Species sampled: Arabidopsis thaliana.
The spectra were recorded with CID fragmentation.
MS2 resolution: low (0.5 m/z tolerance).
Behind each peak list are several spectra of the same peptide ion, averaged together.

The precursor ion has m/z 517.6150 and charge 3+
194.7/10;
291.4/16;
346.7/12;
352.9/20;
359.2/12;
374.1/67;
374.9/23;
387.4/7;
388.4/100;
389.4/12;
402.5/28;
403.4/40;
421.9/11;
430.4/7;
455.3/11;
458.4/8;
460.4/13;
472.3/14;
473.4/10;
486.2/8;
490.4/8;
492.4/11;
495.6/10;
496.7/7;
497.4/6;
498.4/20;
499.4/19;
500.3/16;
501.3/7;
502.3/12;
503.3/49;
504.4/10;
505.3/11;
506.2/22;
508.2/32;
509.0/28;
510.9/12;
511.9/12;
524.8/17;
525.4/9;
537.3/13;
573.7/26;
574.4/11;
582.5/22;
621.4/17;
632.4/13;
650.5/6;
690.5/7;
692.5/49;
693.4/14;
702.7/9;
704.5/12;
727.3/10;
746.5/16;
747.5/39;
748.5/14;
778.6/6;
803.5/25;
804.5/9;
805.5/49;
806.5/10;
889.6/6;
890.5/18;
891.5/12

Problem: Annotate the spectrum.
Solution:
m/z 291.4: y1
m/z 388.4: y2
m/z 503.3: y3
m/z 632.4: y4
m/z 746.5: y5
m/z 374.1: y5^2+
m/z 430.4: y6^2+
m/z 492.4: b3
m/z 621.4: b4
m/z 692.5: b5
m/z 346.7: b5^2+
m/z 805.5: b6
m/z 403.4: b6^2+
m/z 460.4: b7^2+
m/z 524.8: b8^2+
m/z 582.5: b9^2+
m/z 511.9: prec-18^3+
m/z 389.4: y2 13C
m/z 504.4: y3 13C
m/z 693.4: b5 13C
m/z 806.5: b6 13C

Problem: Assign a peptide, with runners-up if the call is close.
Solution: [iTRAQ4plex]-AYIEALNEDPK[iTRAQ4plex]
Confidence in the match: very strong, 99%

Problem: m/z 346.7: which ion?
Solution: Identity of m/z 346.7: b5^2+ - the first 5 residues (AYIEA), charge 2+.